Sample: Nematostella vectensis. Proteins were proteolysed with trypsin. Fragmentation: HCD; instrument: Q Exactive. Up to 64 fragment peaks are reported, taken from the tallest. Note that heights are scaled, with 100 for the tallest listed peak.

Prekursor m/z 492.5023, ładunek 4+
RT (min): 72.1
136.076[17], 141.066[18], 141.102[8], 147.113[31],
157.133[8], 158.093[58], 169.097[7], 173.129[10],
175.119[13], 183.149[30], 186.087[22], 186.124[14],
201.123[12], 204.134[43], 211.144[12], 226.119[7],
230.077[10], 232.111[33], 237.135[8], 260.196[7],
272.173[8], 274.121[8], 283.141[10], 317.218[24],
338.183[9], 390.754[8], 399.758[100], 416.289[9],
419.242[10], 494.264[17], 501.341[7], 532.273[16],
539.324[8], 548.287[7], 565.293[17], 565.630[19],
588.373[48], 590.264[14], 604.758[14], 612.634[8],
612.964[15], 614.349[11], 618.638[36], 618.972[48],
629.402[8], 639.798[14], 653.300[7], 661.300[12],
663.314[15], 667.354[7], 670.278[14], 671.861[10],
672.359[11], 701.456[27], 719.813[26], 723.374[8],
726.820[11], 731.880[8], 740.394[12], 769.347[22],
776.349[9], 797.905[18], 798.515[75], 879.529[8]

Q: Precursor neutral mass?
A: 1965.980 Da, from (m/z − 1.00728) × 4.

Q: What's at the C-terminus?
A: Lysine (K)

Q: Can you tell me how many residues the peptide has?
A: 17 residues.

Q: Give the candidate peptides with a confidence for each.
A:
1. LC(cam)VDHDNVRPDMVVLGK, probability 99%

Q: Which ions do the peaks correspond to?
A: 147.113 is y1; 186.124 is y2-H2O; 204.134 is y2; 274.121 is b2; 317.218 is y3; 416.289 is y4; 532.273 is y14+++; 565.293 is y15+++; 565.630 is y15+++ isotope; 614.349 is y11++; 618.638 is y16+++; 618.972 is y16+++ isotope; 661.300 is b11++; 671.861 is y12++; 672.359 is y12++ isotope; 726.820 is b12++; 731.880 is y13-NH3++; 740.394 is y13++; 776.349 is b13++; 797.905 is y14++

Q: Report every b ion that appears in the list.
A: b2, b11, b12 and b13.

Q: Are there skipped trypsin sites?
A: Missed sites: 0.